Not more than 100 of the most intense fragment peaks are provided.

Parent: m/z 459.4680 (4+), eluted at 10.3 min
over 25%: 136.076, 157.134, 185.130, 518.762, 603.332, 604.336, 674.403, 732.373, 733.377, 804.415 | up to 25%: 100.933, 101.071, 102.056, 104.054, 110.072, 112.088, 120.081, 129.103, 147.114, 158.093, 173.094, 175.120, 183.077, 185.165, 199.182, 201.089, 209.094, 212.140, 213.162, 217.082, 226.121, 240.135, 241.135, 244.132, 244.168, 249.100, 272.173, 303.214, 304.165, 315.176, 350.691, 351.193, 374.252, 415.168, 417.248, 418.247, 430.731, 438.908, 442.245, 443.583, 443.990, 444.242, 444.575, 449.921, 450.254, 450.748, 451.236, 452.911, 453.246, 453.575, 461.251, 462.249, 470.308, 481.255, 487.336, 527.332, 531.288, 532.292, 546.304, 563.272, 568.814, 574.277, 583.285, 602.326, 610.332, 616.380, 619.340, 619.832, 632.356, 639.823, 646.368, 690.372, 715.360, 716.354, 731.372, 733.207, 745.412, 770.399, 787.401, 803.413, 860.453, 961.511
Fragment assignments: immonium Q at 101.071 | immonium E at 102.056 | immonium M at 104.054 | immonium H at 110.072 | immonium R-17 at 112.088 | immonium Y at 136.076 | y1-17 at 158.093 | y1 at 175.120 | y4^2 at 244.168 | y2 at 303.214 | y3 at 374.252 | y7^2 at 430.731 | y4-17 at 470.308 | y8^2 at 481.255 | y4 at 487.336 | y5 at 616.380 | y6 at 745.412 | y7 at 860.453 | y8 at 961.511
Call: MQHEANYTDEELAKR [90%]
Mods: none; Formula: C76H119N23O28S; Calculated monoisotopic mass: 1833.8316 Da; Taxon: Acididesulfobacillus acetoxydans; Measured neutral mass: 1833.843 Da; Residues whose order the peaks leave open: M1-Y7
Likely co-fragmented peptide: LAEANLER [z=2] - b2 at 185.130 | y2 at 304.165 | y3 at 417.248 | y4 at 531.288 | y5 at 602.326 | y6 at 731.372

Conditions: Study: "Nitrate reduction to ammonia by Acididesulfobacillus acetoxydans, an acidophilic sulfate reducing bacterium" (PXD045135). The sample is from Acididesulfobacillus acetoxydans. Conditions of this sample: strain: DSM 29876; material: cells; medium: anoxic basal medium with glycerol and yeast extract; time: mid-exponential phase; treatment: sulfate as electron acceptor (20 mM sulfate). For digestion, trypsin was used. Tandem mass spectra were obtained on Orbitrap Exploris 480 by means of HCD fragmentation.